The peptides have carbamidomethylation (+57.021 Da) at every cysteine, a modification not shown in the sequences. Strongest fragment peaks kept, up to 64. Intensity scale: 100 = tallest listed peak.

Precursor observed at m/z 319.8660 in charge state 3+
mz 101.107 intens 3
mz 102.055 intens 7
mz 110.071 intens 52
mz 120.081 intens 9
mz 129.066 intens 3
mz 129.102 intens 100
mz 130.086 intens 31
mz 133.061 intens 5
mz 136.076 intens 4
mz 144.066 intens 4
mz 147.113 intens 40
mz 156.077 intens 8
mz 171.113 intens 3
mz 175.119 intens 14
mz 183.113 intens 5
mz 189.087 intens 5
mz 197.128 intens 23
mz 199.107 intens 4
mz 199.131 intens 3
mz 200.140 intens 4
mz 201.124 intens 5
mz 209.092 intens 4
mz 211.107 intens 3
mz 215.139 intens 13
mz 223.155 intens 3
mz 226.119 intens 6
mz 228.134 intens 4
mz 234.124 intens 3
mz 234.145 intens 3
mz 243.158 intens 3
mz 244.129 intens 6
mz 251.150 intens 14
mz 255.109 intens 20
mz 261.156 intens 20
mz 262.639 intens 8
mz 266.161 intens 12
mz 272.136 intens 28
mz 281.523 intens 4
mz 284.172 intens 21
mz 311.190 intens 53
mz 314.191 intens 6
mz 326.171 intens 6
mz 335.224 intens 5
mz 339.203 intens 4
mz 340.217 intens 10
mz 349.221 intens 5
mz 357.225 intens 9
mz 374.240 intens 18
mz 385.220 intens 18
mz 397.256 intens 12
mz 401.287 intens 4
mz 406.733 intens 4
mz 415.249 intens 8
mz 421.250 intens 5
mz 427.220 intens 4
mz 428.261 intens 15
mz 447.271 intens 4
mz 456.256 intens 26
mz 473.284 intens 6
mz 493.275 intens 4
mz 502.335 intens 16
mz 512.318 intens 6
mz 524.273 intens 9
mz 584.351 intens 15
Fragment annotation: 129.102 -> y1-H2O; 147.113 -> y1; 130.086 -> y1-NH3; 272.136 -> b2; 456.256 -> b4; 255.109 -> b2-NH3; 261.156 -> y2; 385.220 -> b3; 374.240 -> y3; 502.335 -> y4; 428.261 -> a4; 584.351 -> b5; 340.217 -> b6-H2O++; 357.225 -> a3; 244.129 -> y2-NH3; 314.191 -> parent-NH3+++; 349.221 -> b6++; 281.523 -> y7+++; 101.107 -> immonium K; 243.158 -> y4-NH3++
Plausible peptides:
1) DRLAKLNK [0.99]
Bonds covered: 7 of 7
Species: Homo sapiens
Observed mass: 956.576 Da

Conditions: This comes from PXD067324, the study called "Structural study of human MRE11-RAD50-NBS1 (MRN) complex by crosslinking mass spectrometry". Species: Homo sapiens. Recorded for this sample: material: purified recombinant MRN complex with ATM and DNA; strain: Expi293F (expression host); treatment: BS3 crosslinking with 80 bp dsDNA, ATP and ATM; extract: in-gel trypsin digest. The protease here was trypsin. Run on Orbitrap Exploris 480. Fragment m/z values are singly charged equivalents where a charge could be assigned, and as recorded otherwise.